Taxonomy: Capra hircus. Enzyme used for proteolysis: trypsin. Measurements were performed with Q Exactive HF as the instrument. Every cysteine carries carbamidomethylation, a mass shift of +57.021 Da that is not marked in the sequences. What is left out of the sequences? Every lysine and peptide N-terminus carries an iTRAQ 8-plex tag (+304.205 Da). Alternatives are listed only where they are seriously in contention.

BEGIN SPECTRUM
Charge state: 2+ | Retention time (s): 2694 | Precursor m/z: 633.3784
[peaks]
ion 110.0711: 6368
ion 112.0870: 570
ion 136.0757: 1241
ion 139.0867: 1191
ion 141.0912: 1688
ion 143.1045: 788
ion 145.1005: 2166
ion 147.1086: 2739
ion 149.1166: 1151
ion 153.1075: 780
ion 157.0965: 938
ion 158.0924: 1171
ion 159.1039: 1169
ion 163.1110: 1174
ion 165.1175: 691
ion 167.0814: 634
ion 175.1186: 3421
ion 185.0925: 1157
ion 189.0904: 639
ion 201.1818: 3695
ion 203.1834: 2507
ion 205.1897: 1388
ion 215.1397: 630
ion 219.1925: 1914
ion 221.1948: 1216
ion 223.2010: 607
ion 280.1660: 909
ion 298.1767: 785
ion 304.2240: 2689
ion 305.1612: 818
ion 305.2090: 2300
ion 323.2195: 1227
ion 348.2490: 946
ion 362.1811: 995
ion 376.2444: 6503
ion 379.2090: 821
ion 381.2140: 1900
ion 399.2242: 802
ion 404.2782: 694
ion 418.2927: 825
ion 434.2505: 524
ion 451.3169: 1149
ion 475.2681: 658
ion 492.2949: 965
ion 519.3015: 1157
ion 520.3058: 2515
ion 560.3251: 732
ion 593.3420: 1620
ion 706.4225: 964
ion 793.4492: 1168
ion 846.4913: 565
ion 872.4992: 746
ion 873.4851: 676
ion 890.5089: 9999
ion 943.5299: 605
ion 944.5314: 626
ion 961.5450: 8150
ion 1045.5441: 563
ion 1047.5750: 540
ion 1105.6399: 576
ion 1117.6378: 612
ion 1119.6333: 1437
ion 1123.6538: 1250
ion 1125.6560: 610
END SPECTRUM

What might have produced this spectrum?
1) APSITLGFR 99%

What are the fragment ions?
- y1, 175.1186
- y3, 379.2090
- y4, 492.2949
- y5, 593.3420
- y6, 706.4225
- y7, 793.4492
- y8, 890.5089
- b1, 376.2444
- b3, 560.3251
- y1-NH3, 158.0924
- y2-NH3, 305.1612
- y3-NH3, 362.1811
- y4-NH3, 475.2681
- y8-H2O, 872.4992
- y8-NH3, 873.4851
- a1, 348.2490
- int. PSI-H2O, 280.1660
- int. PSI, 298.1767
- int. PSIT, 399.2242
- imm. R-NH3, 112.0870

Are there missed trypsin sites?
No, none.

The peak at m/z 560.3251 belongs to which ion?
The peak at m/z 560.3251 is the ion b3, which here means the first 3 residues (APS), charge 1+.